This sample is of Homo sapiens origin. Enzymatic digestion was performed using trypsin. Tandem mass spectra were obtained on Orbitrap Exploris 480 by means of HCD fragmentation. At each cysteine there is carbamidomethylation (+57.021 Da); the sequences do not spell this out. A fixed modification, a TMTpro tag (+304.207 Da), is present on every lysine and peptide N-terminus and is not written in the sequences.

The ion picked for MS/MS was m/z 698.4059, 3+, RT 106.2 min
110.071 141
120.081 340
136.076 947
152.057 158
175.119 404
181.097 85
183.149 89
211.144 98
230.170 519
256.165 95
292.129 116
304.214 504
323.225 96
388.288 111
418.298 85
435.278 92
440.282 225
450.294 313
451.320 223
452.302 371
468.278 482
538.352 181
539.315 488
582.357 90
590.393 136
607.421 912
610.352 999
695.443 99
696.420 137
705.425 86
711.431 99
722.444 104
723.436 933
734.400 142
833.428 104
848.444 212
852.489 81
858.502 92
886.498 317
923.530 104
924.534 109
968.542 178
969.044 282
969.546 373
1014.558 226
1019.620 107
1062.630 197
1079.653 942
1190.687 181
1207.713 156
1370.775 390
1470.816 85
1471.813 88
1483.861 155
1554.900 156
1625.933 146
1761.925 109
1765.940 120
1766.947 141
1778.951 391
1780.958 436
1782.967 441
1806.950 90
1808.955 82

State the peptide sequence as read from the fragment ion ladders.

Precursor: m/z 698.4059; charge: 3+; neutral mass: 2092.196 Da.

y series (read from the C-terminus; start 19.018, water plus a proton):
y1 175.119: +156.101 = R
y2 607.421: +432.302 = K(+304.21)
y3 722.444: +115.023 = D
y? 1079.653: +357.209 = residues left unassigned
y? 1207.713: +128.060 = Q
y? 1370.775: +163.062 = Y
y? 1483.861: +113.086 = L/I
y? 1554.900: +71.039 = A
y? 1625.933: +71.033 = A
Remainder from the last y ion to MH+: 467.27 = Y with the terminal +304.21

b series read N-terminus first; origin at a proton (1.007):
b1 468.278: +467.271 = Y with the terminal +304.21
b2 539.315: +71.037 = A
b3 610.352: +71.037 = A
b4 723.436: +113.084 = L/I
b5 886.498: +163.062 = Y
b6 1014.558: +128.060 = Q

The steps fix YAALYQ[357.209]DKR, where a mass stands for residues that they leave open. I and L are not distinguished.

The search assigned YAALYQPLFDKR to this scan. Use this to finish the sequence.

The gap of 357.209 is PLF, calculated 357.205.
Whole peptide: calculated 2092.197 Da, measured 2092.196.

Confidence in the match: almost certain, 99%
What each peak is: 120.081 [immonium F], 136.076 [immonium Y], 175.119 [y1], 183.149 [int PL-CO], 211.144 [int PL], 256.165 [int AAL], 292.129 [int YQ], 304.214 [y2++], 440.282 [a1], 468.278 [b1], 539.315 [b2], 582.357 [a3], 590.393 [y2-NH3], 607.421 [y2], 610.352 [b3], 695.443 [a4], 705.425 [b4-H2O], 722.444 [y3], 723.436 [b4], 852.489 [y4-NH3], 858.502 [a5], 886.498 [b5], 1014.558 [b6], 1062.630 [y6-NH3], 1079.653 [y6], 1190.687 [y7-NH3], 1207.713 [y7], 1370.775 [y8], 1483.861 [y9], 1554.900 [y10], 1625.933 [y11]